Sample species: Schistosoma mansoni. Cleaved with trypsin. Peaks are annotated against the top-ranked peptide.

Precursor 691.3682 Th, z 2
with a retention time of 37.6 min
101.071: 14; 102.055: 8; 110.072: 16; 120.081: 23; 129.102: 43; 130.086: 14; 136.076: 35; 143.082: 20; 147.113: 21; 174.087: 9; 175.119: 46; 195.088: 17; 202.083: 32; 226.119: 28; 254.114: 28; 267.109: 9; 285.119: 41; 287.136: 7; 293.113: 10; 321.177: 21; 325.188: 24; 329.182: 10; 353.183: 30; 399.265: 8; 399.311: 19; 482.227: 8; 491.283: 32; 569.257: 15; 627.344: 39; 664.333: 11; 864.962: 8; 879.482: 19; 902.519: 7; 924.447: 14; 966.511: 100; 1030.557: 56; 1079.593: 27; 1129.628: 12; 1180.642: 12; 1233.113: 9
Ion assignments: 147.113 [y1], 321.177 [y3], 491.283 [y5], 879.482 [y9], 966.511 [y10], 1079.593 [y11], 1180.642 [y12], 202.083 [b2], 129.102 [y1-H2O], 130.086 [y1-NH3], 285.119 [b3-H2O], 174.087 [a2]
Leading candidate: NSTLSSTSIGLSSK, good, 90%
Modifications: none | Chemical formula: C56H100N16O24 | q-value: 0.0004 | Residues whose order the peaks leave open: N1-S2, S6-I9, G10-L11